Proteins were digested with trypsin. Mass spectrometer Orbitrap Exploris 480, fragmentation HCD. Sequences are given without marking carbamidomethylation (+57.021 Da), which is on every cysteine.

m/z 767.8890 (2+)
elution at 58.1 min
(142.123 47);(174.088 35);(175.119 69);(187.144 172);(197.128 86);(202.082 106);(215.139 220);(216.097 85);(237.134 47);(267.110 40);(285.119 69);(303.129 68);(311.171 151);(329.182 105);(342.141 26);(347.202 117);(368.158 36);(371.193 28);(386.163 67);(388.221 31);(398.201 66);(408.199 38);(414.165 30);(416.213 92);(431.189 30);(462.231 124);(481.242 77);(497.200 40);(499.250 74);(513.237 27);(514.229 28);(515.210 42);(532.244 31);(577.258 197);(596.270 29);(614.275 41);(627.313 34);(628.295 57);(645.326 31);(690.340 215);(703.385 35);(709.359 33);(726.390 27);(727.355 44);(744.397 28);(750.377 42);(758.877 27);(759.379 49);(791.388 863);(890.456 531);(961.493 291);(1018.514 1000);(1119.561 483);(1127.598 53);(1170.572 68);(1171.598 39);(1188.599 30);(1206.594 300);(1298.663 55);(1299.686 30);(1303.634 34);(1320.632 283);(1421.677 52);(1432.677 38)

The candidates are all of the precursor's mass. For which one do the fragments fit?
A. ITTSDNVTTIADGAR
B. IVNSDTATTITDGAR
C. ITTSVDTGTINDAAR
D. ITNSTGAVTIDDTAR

Best fit: D
Matching b and y ions: 5 for A, 2 for B, 4 for C and 16 for D.

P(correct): 99%
Identified fragments: 175.119 -> y1; 347.202 -> y3; 462.231 -> y4; 577.258 -> y5; 690.340 -> y6; 791.388 -> y7; 890.456 -> y8; 961.493 -> y9; 1018.514 -> y10; 1119.561 -> y11; 1206.594 -> y12; 1320.632 -> y13; 1421.677 -> y14; 215.139 -> b2; 329.182 -> b3; 416.213 -> b4; 197.128 -> b2-H2O; 311.171 -> b3-H2O; 398.201 -> b4-H2O; 499.250 -> b5-H2O; 627.313 -> b7-H2O; 628.295 -> b7-NH3; 727.355 -> b8-NH3; 187.144 -> a2; 388.221 -> a4; 758.877 -> prec-H2O++; 759.379 -> prec-NH3++; 174.088 -> int. NS-CO; 202.082 -> int. NS; 216.097 -> int. TN; 285.119 -> int. TNS-H2O; 303.129 -> int. TNS
Probably co-isolated: VHGNPLGAEEIAATR, charge 2, m/z 767.90; its peaks: 237.134 -> b2; 408.199 -> b4; 1127.598 -> y11; 1188.599 -> b12; 1298.663 -> y13